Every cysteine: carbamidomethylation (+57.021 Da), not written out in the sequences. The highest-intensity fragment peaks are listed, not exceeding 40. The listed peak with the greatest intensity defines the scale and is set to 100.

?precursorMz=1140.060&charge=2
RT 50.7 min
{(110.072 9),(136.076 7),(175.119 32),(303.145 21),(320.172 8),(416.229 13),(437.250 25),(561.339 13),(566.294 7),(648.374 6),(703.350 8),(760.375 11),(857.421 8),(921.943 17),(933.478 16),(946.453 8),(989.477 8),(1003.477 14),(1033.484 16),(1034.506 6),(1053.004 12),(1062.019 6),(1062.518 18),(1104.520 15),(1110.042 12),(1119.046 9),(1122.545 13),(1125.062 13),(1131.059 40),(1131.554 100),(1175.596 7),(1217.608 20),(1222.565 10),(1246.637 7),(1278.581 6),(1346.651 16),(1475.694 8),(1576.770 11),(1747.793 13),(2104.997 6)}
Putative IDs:
- YRLVGSQEELASWGHEYVR: almost certain
Calculated mass: 2278.1131 Da | Explained intensity: 83% | Bonds covered: 14 of 18 | Protein: 26S proteasome non-ATPase regulatory subunit 2 (PSMD2, Q13200) | Protein positions: 142-160 | Protein's organism: Homo sapiens | Precursor neutral mass: 2278.105 Da | Residues the ladder does not order: Y1-R2, L3-V4, G5-Q7
Peak identities: precursor-NH3++ = 1131.554 | precursor-H2O++ = 1131.059 | y1 = 175.119 | y3 = 437.250 | b2-NH3 = 303.145 | y10 = 1217.608 | b9 = 1062.518 | b16++ = 921.943 | y11 = 1346.651 | b8 = 933.478 | y8 = 1033.484 | y9 = 1104.520 | b17++ = 1003.477 | y15 = 1747.793 | b3-NH3 = 416.229 | b18++ = 1053.004 | y6 = 760.375 | b14 = 1576.770 | immonium H = 110.072 | y7 = 946.453 | b2 = 320.172 | y12 = 1475.694 | b15++ = 857.421 | y5 = 703.350 | b11 = 1246.637 | immonium Y = 136.076 | y4 = 566.294 | b10 = 1175.596 | b18 = 2104.997

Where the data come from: The origin of the sample is Homo sapiens. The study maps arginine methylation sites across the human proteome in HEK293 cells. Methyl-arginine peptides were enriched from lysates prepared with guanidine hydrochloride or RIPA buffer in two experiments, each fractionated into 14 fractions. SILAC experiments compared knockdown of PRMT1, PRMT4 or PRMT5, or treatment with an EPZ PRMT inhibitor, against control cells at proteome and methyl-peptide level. Recorded for this sample: strain: HEK293; material: cells; extract: total proteome; method: SILAC labelling; fraction: 10. Digestion: trypsin. Fragmentation: HCD.